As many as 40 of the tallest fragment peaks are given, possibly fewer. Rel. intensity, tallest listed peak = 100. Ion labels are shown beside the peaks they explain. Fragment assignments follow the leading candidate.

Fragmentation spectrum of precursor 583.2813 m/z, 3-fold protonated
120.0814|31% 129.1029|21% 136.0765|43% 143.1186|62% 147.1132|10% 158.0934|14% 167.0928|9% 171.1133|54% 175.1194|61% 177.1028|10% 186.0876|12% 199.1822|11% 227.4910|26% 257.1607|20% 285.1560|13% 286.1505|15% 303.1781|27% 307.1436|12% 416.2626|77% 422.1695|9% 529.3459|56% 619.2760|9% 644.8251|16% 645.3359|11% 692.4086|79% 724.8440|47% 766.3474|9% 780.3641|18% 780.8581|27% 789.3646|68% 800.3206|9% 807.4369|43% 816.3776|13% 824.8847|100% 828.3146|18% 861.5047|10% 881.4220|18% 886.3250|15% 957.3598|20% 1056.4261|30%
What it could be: unidentified
Neutral mass: 1746.822 Da

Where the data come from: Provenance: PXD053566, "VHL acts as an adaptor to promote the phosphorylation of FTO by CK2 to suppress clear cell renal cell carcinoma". Organism(s): Homo sapiens. Peptides were generated by digestion with trypsin. MS2 spectra: HCD, acquired on Q Exactive HF.